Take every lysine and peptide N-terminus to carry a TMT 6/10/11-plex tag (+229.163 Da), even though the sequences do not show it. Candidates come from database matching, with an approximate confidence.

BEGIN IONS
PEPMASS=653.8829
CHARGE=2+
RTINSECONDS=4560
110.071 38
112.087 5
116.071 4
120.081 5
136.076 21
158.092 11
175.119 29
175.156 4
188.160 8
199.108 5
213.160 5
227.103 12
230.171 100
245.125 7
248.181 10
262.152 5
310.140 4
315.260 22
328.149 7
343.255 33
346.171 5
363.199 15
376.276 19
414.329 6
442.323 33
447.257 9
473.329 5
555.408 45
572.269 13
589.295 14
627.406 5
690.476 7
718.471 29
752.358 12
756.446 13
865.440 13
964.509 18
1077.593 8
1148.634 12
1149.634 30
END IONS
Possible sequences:
* LVLYPETSR (prob. 99%)
Molecular formula: C57[13C]4H100N13[15N]O17; Mass error: +1.3 ppm; Bonds covered: 7 of 8; Protein match: Torsin-4A (TOR4A, Q9NXH8); Position in protein: 99-107; Protein's organism: Homo sapiens; Precursor neutral mass: 1305.751 Da
Peak assignments: 175.119 -> y1, 262.152 -> y2, 363.199 -> y3, 589.295 -> y5, 752.358 -> y6, 865.440 -> y7, 964.509 -> y8, 343.255 -> b1, 442.323 -> b2, 555.408 -> b3, 718.471 -> b4, 158.092 -> y1-NH3, 245.125 -> y2-NH3, 346.171 -> y3-NH3, 572.269 -> y5-NH3, 315.260 -> a1, 414.329 -> a2, 690.476 -> a4, 199.108 -> PE-CO internal, 213.160 -> VL internal, 227.103 -> PE internal, 310.140 -> PET-H2O internal, 328.149 -> PET internal, 112.087 -> Imm-R-NH3, 136.076 -> Imm-Y, 230.171 -> tag ion

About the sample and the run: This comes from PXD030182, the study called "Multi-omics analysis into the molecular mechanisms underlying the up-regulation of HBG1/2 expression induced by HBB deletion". The material is from Homo sapiens. The study asks how homozygous knockout of HBB in the human erythroid progenitor cell line HUDEP2 leads to up-regulation of HBG1/2 (fetal globin). Wild-type and HBB-knockout cells (three biological replicates each) were compared by ATAC-seq, RNA-seq, TMT-labelled proteomics and TiO2-enriched phosphoproteomics. Conditions of this sample: strain: HUDEP2; material: cells; mixed conditions: wild type and HBB knockout. Proteins were digested with trypsin. Mass spectrometer LTQ Orbitrap, fragmentation HCD.